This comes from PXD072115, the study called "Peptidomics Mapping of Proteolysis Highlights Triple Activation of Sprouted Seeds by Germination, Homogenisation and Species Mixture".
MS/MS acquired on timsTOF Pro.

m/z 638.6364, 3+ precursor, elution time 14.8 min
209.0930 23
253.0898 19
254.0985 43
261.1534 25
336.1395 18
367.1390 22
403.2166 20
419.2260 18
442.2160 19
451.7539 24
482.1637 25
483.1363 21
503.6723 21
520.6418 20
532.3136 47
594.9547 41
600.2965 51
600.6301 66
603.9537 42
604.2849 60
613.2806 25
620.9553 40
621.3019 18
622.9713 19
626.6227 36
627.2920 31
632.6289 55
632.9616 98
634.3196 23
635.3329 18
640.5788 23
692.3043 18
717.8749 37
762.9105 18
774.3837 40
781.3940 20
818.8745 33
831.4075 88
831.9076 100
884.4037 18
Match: DHNDGVSTGEVRDISANK
P(correct): 90%
Modified residues: none; Monoisotopic mass: 1912.8875 Da; Cleavages seen: 9 of 17; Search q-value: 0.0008; Protein: Late embryogenesis abundant protein At3g53040-like (LOC101494467, A0A1S2Y0W2); Protein positions: 74-91; Termini: one end was not made by the enzyme
What each peak is:
y2: 261.15
y4: 419.23
y5: 532.31
y8^2: 451.75
y15^2: 774.38
y16^2: 831.41
y17^3: 600.30
b2: 253.09
b3: 367.14
b4: 482.16
b17^2: 884.40
b16-NH3^2: 818.87
prec-H2O^3: 632.63
prec-NH3^3: 632.96
y17^3 isotope: 600.63
y16^2 isotope: 831.91